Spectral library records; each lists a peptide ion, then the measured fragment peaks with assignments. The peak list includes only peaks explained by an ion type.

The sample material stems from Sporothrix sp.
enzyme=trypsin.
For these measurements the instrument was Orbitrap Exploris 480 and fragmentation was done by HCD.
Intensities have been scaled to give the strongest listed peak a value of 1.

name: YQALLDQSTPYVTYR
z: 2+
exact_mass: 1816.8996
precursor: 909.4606
moz: [136.0758, 157.1339, 175.1192, 185.1280, 200.1041, 201.1237, 216.0989, 275.1020, 292.1292, 298.2137, 313.1883, 338.1834, 346.1427, 360.1936, 363.1666, 439.2293, 448.2580, 476.2539, 538.2958, 701.3598, 781.3912, 798.4142, 819.4200, 899.4565, 986.4958, 1097.5261, 1114.5541, 1229.5807, 1342.6652, 1455.7386, 1456.7444, 1526.7878]
RelativeIntensity: [0.77, 0.08, 0.25, 0.13, 0.09, 0.06, 0.05, 0.13, 0.94, 0.06, 0.10, 0.06, 0.07, 0.05, 1.00, 0.23, 0.09, 0.19, 0.06, 0.06, 0.06, 0.50, 0.06, 0.22, 0.38, 0.12, 0.43, 0.75, 0.64, 0.21, 0.21, 0.35]
label: ["imm Y", "AL-CO internal", "y1", "AL internal", "QA internal", "VT internal", "QS internal", "b2-NH3", "b2", "ALL internal", "QAL internal", "y2", "b3-NH3", "PYV internal", "b3", "y3", "a4", "b4", "y4", "y5", "y6-NH3", "y6", "y14-NH3²⁺", "y7", "y8", "y9-NH3", "y9", "y10", "y11", "y12", "y12 isotope", "y13"]
P(correct): 99%

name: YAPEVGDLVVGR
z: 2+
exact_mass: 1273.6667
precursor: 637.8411
moz: [136.0757, 158.0922, 175.1190, 207.1130, 232.1395, 235.1100, 326.1715, 331.2076, 520.7902, 543.3616, 715.4105, 814.4787, 943.5234, 1040.5793]
RelativeIntensity: [1.00, 0.12, 0.61, 0.31, 0.12, 0.19, 0.26, 0.12, 0.62, 0.29, 0.72, 0.82, 0.39, 0.39]
label: ["imm Y", "y1-NH3", "y1", "a2", "y2", "b2", "PEV internal", "y3", "y10²⁺", "y5", "y7", "y8", "y9", "y10"]
P(correct): 99%

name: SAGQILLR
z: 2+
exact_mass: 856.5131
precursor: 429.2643
moz: [129.0657, 131.0815, 158.0927, 159.0764, 175.1193, 186.0876, 198.0884, 199.1810, 216.0994, 227.1761, 257.1245, 271.1774, 288.2028, 299.1727, 341.7158, 344.1549, 384.2607, 401.2867, 412.2571, 514.3708, 625.3983, 642.4291, 682.4294, 699.4509, 770.4873]
RelativeIntensity: [0.06, 1.00, 0.03, 0.52, 0.26, 0.16, 0.03, 0.03, 0.06, 0.04, 0.04, 0.05, 0.15, 0.07, 0.02, 0.04, 0.05, 0.35, 0.02, 0.49, 0.08, 0.13, 0.11, 0.97, 0.05]
label: ["AG internal", "a2", "y1-NH3", "b2", "y1", "GQ internal", "b3-H2O", "IL-CO internal", "b3", "IL internal", "AGQ internal", "y2-NH3", "y2", "GQI internal", "y6-NH3²⁺", "b4", "y3-NH3", "y3", "GQIL internal", "y4", "y5-NH3", "y5", "y6-NH3", "y6", "y7"]
P(correct): 99%

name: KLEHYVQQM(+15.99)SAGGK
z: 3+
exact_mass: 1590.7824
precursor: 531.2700
moz: [129.1023, 130.0861, 136.0756, 147.1128, 187.1063, 204.1345, 261.1562, 343.2357, 419.2260, 449.7433, 491.2594, 502.2626, 508.2895, 566.2669, 671.3458, 770.4149, 805.3573]
RelativeIntensity: [1.00, 0.24, 0.62, 0.36, 0.17, 0.22, 0.29, 0.09, 0.19, 0.09, 0.11, 0.10, 0.27, 0.11, 0.16, 0.09, 0.10]
label: ["y1-H2O", "y1-NH3", "imm Y", "y1", "y2-NH3", "y2", "y3", "a3", "y5", "b7²⁺", "b4-NH3", "y6-CH4SO", "b4", "y6", "b5", "b6", "y8-NH3"]
P(correct): 99%